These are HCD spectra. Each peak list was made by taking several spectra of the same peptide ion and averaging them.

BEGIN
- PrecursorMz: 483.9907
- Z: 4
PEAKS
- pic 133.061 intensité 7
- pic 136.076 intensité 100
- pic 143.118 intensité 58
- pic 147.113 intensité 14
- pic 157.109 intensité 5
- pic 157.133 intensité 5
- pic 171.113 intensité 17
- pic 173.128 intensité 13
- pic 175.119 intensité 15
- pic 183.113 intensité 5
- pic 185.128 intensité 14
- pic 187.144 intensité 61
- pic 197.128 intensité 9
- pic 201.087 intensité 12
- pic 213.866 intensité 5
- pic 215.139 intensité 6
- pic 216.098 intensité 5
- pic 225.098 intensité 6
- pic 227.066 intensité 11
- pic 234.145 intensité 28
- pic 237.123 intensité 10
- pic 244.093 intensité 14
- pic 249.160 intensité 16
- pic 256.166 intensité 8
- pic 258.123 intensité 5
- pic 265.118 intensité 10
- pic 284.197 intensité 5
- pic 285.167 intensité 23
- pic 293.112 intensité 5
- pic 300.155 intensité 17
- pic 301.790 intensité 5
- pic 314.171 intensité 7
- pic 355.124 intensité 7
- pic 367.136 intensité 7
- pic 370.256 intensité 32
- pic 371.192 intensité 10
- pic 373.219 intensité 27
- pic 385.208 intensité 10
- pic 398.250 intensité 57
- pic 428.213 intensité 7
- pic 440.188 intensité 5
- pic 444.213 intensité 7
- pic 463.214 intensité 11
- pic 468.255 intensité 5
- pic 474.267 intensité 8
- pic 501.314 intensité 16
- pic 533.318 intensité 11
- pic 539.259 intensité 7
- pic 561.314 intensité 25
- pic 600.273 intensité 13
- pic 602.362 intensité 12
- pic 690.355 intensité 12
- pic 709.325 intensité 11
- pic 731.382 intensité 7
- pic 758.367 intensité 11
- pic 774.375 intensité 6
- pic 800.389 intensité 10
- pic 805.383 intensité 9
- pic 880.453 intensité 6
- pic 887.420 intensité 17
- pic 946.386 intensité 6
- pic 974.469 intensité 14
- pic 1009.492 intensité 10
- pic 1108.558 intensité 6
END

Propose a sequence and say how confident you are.
1) RQIYEDQLSSLHNDSK [0.99]

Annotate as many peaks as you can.
136.076 is immonium Y, 147.113 is y1, 234.145 is y2, 285.167 is b2, 367.136 is internal-HND, 370.256 is a3, 398.250 is b3, 444.213 is y8(2+), 463.214 is y4, 533.318 is a4, 561.314 is b4, 600.273 is y5, 690.355 is b5, 800.389 is y7, 805.383 is b6, 887.420 is y8

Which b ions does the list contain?
b2, b3, b4, b5 and b6.